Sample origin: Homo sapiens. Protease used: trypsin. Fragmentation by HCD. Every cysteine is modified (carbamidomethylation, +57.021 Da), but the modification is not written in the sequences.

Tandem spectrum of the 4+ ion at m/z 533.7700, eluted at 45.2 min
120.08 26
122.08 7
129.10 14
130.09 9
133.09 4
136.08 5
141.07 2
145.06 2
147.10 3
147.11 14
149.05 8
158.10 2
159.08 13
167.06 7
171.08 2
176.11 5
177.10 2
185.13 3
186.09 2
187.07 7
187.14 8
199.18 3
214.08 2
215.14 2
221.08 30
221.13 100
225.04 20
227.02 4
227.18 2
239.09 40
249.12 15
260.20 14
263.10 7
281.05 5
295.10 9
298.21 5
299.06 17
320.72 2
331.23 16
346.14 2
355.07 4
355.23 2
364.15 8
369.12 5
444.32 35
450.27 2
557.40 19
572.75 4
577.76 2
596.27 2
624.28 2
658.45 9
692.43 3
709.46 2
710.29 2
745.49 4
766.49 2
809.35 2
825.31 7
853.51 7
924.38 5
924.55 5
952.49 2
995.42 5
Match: TFDANTGNHDVASGSTILALK
Confidence: probable, 90%
Competing matches: none
PTMs: none
Error: -1.7 ppm
Intensity explained: 59%
Backbone bonds with an ion: 9 of 20
Taxon: Homo sapiens
Observed mass: 2131.051 Da
Fragment ions: y1 = 147.11, y2 = 260.20, y3 = 331.23, y4 = 444.32, y5 = 557.40, y6 = 658.45, y7 = 745.49, b2 = 249.12, b3 = 364.15, y1-H2O = 129.10, y1-NH3 = 130.09, y6-H2O 2+ = 320.72, b3-H2O = 346.14, a2 = 221.13, internal TG-H2O = 141.07, internal SG = 145.06, internal TG = 159.08, internal LA = 185.13, internal AN = 186.09, internal DA = 187.07, internal TI-CO = 187.14, internal IL-CO = 199.18, internal TI = 215.14, internal IL = 227.18, internal FD = 263.10, internal ILA = 298.21, Imm-F = 120.08